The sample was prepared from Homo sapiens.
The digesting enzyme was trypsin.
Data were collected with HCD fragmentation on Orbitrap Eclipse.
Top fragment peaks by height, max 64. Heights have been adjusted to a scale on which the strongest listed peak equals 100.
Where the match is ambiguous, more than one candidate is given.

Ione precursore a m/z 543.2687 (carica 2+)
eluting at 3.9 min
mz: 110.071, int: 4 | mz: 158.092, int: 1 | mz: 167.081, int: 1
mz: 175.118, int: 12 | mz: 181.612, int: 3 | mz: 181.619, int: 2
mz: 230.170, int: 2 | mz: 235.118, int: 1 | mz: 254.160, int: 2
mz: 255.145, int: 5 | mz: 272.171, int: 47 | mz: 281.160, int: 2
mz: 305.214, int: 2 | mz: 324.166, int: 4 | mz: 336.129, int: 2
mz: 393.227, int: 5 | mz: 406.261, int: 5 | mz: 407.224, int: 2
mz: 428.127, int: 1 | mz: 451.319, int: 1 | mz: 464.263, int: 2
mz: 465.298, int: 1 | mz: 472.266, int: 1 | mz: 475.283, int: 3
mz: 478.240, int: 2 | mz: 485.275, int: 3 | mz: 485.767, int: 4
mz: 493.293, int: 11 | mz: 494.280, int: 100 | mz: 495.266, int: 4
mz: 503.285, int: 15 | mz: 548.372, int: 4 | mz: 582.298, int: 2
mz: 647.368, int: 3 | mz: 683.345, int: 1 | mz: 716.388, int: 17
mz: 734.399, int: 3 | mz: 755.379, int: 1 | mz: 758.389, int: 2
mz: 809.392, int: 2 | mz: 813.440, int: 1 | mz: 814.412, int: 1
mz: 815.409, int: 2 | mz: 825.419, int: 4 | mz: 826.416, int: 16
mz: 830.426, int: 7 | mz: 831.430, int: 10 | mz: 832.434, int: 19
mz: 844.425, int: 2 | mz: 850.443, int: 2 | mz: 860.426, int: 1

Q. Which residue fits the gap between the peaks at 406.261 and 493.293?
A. The interval measures 87.032 and matches serine (S), residue mass 87.032.

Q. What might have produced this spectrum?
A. (tmtpro)-TSPGS(ph)PR
ID confidence: almost certain, 99%
Not ruled out: none

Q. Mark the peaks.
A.
ion	m/z
y1-NH3	158.092
y1	175.118
y2-H2O	254.160
y2-NH3	255.145
y2	272.171
tag ion	305.214
b1	406.261
a2	465.298
b2-H2O	475.283
b2	493.293
precursor-H3PO4^2	494.280
y5-H3PO4	495.266
y6-H3PO4	582.298
b4	647.368
b5-H3PO4	716.388
b6-H3PO4	813.440

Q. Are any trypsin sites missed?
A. It has none.

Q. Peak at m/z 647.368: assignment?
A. Peak at m/z 647.368, assigned b4: the first 4 residues (TSPG), charge 1+.